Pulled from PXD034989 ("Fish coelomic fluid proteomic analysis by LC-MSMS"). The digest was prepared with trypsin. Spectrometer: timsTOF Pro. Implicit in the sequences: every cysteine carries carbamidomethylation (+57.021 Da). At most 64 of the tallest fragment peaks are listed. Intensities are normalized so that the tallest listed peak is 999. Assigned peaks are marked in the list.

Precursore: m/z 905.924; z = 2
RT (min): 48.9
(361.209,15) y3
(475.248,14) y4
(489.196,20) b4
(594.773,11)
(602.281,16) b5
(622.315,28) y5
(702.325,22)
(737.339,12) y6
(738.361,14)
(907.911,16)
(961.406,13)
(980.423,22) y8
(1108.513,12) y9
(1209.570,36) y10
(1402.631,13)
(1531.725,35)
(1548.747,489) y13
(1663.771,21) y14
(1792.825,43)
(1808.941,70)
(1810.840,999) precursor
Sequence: FDPELTKQDDFNVDK
Estimated confidence: 99%
Bonds covered: 10 of 14; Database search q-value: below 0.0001; From protein: Thyroxine-binding globulin (LOC116057263, A0A8D0AXP5); Residues: 200-214; Measured neutral mass: 1809.833 Da; Residues the ladder does not order: P3-E4, Q8-D9, V13-K15